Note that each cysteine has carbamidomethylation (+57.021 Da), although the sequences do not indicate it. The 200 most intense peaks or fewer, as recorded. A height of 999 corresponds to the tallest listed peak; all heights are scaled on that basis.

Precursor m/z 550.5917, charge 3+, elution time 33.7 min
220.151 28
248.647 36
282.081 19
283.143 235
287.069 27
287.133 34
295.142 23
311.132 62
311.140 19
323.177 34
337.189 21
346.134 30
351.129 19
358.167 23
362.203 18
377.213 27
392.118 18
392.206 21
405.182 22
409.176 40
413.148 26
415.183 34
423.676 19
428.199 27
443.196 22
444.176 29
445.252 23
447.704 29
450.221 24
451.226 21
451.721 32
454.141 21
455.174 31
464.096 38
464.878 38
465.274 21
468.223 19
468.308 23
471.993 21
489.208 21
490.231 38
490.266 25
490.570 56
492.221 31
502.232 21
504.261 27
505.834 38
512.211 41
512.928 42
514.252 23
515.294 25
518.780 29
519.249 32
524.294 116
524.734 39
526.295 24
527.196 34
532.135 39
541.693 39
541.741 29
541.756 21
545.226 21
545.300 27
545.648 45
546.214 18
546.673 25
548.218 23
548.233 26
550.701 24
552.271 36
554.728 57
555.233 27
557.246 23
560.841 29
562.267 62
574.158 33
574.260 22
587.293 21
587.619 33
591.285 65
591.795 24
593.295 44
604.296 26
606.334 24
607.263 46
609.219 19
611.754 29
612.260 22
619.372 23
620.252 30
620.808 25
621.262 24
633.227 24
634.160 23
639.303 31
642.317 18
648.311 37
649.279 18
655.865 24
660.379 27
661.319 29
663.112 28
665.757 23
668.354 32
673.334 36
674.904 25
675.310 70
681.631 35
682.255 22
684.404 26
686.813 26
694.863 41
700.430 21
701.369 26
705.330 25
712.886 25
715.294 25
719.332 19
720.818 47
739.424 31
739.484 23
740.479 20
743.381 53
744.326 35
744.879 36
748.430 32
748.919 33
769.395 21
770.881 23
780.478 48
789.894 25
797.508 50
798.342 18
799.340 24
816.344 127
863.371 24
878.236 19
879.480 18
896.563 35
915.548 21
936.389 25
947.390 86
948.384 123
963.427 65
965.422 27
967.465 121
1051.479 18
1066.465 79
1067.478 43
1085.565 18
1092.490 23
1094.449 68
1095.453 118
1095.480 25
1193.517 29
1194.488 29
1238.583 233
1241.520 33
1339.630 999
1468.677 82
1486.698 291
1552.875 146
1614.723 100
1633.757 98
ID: YFTGVDRGDDMFVK (almost certain)
Mods: none
Source protein: N-acetyl-glucosamine/N-acetyl-chitin oligosaccharide outer membrane transporter nagA (nagA, A0A0H3C6W8)
Precursor neutral mass: 1648.753 Da
Residues the ladder does not order: V5-D6, R7-D10, M11-K14
Identified fragments: {"524.29": "y4", "967.47": "y8", "591.29": "y10^2+", "1238.58": "y11", "1339.63": "y12", "1486.70": "y13", "311.14": "b2", "661.32": "y12-H2O^2+", "1468.68": "y13-H2O", "620.25": "b11-H2O^2+", "283.14": "a2"}
Likely interfering peptide: VGEEVEIVGIRPVQK, charge 3, m/z 551.32; its peaks: b4 415.18, b5 514.25, y6 740.48, y8 896.56, y14 1552.88

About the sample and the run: Organism(s): Caulobacter vibrioides NA1000. Experimental condition: strain: NA1000; material: whole cells. Protein digestion was performed with trypsin. Acquired on timsTOF Pro.